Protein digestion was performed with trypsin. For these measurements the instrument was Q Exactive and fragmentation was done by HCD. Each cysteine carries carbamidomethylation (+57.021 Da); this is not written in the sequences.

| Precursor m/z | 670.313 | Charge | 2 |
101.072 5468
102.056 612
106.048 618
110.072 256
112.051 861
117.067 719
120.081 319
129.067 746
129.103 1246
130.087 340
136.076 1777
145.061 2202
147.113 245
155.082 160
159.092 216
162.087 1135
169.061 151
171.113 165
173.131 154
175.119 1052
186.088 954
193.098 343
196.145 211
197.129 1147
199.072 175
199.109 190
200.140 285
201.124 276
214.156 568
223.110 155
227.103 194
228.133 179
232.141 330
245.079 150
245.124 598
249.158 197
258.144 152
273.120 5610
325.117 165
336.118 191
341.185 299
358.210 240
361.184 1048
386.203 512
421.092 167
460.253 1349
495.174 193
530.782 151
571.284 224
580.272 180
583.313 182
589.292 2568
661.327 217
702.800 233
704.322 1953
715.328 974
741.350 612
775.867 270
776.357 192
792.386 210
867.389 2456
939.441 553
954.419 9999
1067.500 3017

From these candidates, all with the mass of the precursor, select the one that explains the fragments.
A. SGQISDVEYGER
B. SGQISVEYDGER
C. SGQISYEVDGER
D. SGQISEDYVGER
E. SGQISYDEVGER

Answer: E (SGQISYDEVGER). Compare the matched b and y ions: 8 for A, 8 for B, 9 for C, 9 for D and 11 for E.

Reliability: 0.99
Peak assignments:
Imm-Q 101.072
Imm-E 102.056
a(2) 117.067
Imm-Y 136.076
b(2) 145.061
internal IS-CO 173.131
y(1) 175.119
internal GQ 186.088
internal IS 201.124
internal DE 245.079
a(3) 245.124
b(3) 273.120
a(4) 358.210
y(3) 361.184
b(4) 386.203
y(4) 460.253
internal SYDE 495.174
y(5)-H2O 571.284
y(5) 589.292
y(6) 704.322
y(7) 867.389
y(8) 954.419
y(9) 1067.500